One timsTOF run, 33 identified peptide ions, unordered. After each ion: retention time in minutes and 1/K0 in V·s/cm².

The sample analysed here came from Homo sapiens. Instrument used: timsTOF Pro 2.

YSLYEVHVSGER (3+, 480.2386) RT 52.8 min; 1/K0 = 0.865
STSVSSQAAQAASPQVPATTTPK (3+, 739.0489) RT 50.4 min; 1/K0 = 1.045
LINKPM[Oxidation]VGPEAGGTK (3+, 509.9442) RT 36.1 min; 1/K0 = 0.802
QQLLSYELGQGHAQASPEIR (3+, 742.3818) RT 61.8 min; 1/K0 = 0.998
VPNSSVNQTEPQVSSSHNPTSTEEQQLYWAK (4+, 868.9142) RT 59.4 min; 1/K0 = 1.064
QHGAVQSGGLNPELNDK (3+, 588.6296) RT 38.3 min; 1/K0 = 0.838
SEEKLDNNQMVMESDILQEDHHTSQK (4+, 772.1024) RT 56.5 min; 1/K0 = 0.992
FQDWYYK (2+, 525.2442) RT 56.4 min; 1/K0 = 0.891
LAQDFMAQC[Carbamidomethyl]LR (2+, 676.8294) RT 62.9 min; 1/K0 = 0.995
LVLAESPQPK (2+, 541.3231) RT 45.6 min; 1/K0 = 0.908
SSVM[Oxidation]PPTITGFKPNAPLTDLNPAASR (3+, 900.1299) RT 79.0 min; 1/K0 = 1.006
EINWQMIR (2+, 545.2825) RT 66.8 min; 1/K0 = 0.892
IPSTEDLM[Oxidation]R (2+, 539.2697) RT 42.7 min; 1/K0 = 0.883
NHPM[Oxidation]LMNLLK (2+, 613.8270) RT 58.2 min; 1/K0 = 0.973
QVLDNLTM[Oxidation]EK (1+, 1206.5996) RT 50.2 min; 1/K0 = 1.422
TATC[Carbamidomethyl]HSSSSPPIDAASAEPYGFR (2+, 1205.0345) RT 57.7 min; 1/K0 = 1.266
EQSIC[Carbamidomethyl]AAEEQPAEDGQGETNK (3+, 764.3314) RT 40.1 min; 1/K0 = 0.970
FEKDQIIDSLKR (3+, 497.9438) RT 52.1 min; 1/K0 = 0.827
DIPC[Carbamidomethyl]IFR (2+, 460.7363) RT 69.7 min; 1/K0 = 0.825
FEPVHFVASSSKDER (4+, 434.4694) RT 45.2 min; 1/K0 = 0.844
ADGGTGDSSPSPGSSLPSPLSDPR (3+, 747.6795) RT 62.7 min; 1/K0 = 0.927
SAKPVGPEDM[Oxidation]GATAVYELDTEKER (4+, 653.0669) RT 53.8 min; 1/K0 = 0.976
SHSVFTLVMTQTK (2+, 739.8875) RT 62.3 min; 1/K0 = 1.043
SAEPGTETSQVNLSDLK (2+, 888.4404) RT 58.6 min; 1/K0 = 1.128
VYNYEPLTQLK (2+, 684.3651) RT 63.9 min; 1/K0 = 0.986
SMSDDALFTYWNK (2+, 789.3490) RT 81.0 min; 1/K0 = 1.054
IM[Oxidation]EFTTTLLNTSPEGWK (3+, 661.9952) RT 83.1 min; 1/K0 = 0.910
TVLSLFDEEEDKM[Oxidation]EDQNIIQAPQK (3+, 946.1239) RT 78.0 min; 1/K0 = 0.995
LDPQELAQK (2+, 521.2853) RT 45.6 min; 1/K0 = 0.875
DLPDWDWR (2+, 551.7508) RT 76.5 min; 1/K0 = 0.871
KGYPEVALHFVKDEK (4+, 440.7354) RT 51.4 min; 1/K0 = 0.784
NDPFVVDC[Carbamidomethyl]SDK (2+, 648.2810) RT 51.6 min; 1/K0 = 0.958
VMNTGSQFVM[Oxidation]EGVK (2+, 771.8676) RT 53.0 min; 1/K0 = 1.041